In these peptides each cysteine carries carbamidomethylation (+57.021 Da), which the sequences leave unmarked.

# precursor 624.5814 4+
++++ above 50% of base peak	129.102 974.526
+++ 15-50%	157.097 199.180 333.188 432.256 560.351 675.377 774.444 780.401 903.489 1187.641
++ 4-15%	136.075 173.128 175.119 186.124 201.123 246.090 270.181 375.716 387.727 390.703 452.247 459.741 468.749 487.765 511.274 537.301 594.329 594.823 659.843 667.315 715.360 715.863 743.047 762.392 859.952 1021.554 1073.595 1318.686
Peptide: [Carbamyl]-IIGAKDHASIQMNVAEVDKVTGR
Assignment confidence: 99%
Not ruled out: none close
Mods: carbamylation on the N-terminus
Theoretical neutral mass: 2494.2962 Da
Precursor error: +0.1 ppm
Share of listed intensity explained: 80%
From protein: Small ribosomal subunit protein eS21 (RPS21, P63220)
Protein positions: 23-45
Assigned peaks:
129.102  a1
157.097  b1
173.128  int. SI-CO
175.119  y1
201.123  int. SI
246.090  int. MN
270.181  b2
333.188  y3
387.727  y7²⁺
432.256  y4
452.247  y8²⁺
459.741  b9-H2O²⁺
468.749  b9²⁺
487.765  y9²⁺
537.301  y10²⁺
560.351  y5
659.843  y12²⁺
675.377  y6
715.360  y13-NH3²⁺
715.863  y13-NH3²⁺ M+1
774.444  y7
903.489  y8
974.526  y9
1073.595  y10
1187.641  y11
1318.686  y12

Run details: Species of origin: Homo sapiens. Recorded for this sample: clinical group: histologically normal; time: fetal; material: ovary; extract: basic reversed-phase peptide fractionation; method: basic reversed-phase fractionation, LTQ Orbitrap Elite; fraction: 23. Digested with trypsin. Fragmentation = HCD.